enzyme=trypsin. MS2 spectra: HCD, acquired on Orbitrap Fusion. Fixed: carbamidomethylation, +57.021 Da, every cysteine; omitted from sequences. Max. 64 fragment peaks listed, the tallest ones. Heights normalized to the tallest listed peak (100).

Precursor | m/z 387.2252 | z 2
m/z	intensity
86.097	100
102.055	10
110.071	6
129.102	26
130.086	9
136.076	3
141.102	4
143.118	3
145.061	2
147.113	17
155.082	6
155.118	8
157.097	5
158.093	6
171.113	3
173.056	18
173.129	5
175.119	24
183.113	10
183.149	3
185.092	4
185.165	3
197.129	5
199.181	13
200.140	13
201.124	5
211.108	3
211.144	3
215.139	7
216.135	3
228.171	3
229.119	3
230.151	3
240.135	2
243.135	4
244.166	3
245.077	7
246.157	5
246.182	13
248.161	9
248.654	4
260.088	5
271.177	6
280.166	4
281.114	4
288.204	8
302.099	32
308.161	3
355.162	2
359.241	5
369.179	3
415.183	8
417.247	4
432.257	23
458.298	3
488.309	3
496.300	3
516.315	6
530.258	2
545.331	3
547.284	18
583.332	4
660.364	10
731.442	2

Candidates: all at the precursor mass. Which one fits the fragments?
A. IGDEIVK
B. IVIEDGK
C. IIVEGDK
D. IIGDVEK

A, IGDEIVK. b and y ions matched in the spectrum: 6 for A, 2 for B, 2 for C and 2 for D.

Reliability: high
Ion assignments: [(86.097, "immonium L/I"), (102.055, "immonium E"), (129.102, "y1-H2O"), (130.086, "y1-NH3"), (143.118, "a2"), (147.113, "y1"), (171.113, "b2"), (228.171, "y2-H2O"), (246.182, "y2"), (302.099, "int(GDE)"), (415.183, "b4"), (488.309, "y4"), (660.364, "y6")]